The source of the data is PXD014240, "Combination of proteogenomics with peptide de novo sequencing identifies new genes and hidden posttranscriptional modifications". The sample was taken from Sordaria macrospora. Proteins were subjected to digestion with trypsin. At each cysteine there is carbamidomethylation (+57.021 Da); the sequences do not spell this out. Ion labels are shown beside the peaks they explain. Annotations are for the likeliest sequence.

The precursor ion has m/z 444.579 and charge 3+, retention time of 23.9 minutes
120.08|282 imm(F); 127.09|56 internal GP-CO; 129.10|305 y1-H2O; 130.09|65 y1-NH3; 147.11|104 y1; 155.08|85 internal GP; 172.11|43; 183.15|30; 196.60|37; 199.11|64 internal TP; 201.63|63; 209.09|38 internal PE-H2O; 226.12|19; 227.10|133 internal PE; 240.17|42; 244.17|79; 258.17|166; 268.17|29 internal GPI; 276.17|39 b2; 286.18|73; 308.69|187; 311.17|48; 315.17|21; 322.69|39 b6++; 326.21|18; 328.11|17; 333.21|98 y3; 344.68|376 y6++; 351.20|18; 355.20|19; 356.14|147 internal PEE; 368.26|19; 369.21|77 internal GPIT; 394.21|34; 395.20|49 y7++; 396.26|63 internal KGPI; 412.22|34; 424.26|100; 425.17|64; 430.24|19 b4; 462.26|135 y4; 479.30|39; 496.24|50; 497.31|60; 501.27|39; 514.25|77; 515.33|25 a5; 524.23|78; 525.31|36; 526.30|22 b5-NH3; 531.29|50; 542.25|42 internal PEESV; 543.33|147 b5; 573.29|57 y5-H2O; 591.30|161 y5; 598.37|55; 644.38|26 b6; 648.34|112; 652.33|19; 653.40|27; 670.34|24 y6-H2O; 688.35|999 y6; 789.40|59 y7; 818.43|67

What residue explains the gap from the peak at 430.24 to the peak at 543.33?
gap=113.09; residue=leucine or isoleucine (L/I); residue mass=113.08

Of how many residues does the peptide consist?
Residue count: 12.

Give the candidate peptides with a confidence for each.
FKGPITPEESVK
Confidence: high

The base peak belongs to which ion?
The m/z 688.35 peak is y6, meaning the last 6 residues (PEESVK), charge 1+.